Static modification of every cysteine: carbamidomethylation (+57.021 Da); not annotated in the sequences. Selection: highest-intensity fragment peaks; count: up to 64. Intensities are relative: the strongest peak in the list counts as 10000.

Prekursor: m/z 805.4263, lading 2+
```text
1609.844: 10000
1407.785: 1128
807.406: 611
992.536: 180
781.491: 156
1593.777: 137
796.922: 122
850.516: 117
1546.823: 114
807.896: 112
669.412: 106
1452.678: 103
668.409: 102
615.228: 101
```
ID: SDPEGEK[+86.0368]IHTGLLK (confidence 40%)
Peak assignments: 615.228 is b6 | 668.409 is y6 | 781.491 is y7 | 796.922 is precursor-NH3++ | 1407.785 is y12 | 1609.844 is precursor

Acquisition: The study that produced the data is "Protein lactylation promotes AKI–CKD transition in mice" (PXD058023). Organism of origin: Mus musculus. Experimental condition: material: kidney. Digested with trypsin. Spectrometer: timsTOF Pro. Processing: isotope clusters collapsed and converted to charge 1; other peaks left as measured.